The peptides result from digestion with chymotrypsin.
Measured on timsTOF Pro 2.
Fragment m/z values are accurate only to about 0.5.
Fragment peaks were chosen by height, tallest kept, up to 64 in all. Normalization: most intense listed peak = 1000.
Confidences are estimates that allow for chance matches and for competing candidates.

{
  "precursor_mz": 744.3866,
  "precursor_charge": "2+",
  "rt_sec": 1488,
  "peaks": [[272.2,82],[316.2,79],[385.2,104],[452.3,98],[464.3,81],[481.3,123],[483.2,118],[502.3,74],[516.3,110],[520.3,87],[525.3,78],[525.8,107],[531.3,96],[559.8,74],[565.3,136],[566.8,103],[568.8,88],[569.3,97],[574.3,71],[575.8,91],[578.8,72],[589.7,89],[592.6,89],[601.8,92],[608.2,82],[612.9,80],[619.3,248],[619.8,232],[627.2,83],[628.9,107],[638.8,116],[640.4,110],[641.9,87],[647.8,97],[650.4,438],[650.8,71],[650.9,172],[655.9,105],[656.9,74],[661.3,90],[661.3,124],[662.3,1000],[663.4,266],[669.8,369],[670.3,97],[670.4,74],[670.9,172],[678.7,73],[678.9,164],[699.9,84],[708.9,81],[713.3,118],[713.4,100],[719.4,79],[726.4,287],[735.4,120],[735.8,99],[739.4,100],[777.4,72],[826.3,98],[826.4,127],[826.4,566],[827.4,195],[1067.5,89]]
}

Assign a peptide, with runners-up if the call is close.
TSPGRVDLPGSSTTL - very high, 99%

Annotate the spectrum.
565.3 -> y6, 662.3 -> y7, 601.8 -> y12 2+, 650.4 -> y13 2+, 713.3 -> b7, 826.4 -> b8, 1067.5 -> b11, 316.2 -> y3-H2O, 481.3 -> b5-H2O, 669.8 -> b14-H2O 2+, 735.4 -> parent-H2O 2+, 663.4 -> y7 M+1, 827.4 -> b8 M+1

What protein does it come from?
Sorbin and SH3 domain-containing protein 2 (SORBS2, O94875), residues 277 to 291.

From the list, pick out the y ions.
y6, y7, y12 and y13.